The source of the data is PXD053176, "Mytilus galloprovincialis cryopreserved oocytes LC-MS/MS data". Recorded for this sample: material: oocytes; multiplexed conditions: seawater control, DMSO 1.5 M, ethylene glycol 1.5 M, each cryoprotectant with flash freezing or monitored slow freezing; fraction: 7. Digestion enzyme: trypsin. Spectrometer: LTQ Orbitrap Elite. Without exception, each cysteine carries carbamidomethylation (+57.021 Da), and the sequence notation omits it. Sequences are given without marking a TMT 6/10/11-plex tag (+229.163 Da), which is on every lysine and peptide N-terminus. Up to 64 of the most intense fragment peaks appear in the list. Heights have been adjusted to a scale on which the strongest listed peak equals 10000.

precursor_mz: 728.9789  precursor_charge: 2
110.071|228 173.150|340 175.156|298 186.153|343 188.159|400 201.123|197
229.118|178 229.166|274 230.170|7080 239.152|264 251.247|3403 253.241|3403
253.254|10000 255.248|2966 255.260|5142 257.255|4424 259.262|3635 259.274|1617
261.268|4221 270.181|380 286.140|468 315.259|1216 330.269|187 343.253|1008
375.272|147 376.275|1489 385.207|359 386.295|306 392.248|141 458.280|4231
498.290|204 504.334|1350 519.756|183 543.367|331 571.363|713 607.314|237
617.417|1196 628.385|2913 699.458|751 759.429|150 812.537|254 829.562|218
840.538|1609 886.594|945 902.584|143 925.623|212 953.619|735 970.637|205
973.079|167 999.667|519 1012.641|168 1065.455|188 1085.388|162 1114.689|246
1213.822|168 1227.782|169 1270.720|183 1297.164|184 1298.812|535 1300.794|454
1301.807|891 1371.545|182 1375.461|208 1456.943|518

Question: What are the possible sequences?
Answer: {"IDIGVLLQK": "almost certain, 99%"}

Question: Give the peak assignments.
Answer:
- 230.17: intact tag
- 270.18: IGV internal
- 286.14: DIG internal
- 315.26: a1
- 343.25: b1
- 376.28: y1
- 385.21: DIGV internal
- 458.28: b2
- 504.33: y2
- 543.37: a3
- 571.36: b3
- 617.42: y3
- 628.39: b4
- 812.54: y5-NH3
- 829.56: y5
- 840.54: b6
- 886.59: y6
- 925.62: a7
- 953.62: b7
- 999.67: y7
- 1456.94: parent

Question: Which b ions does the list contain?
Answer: b1, b2, b3, b4, b6 and b7.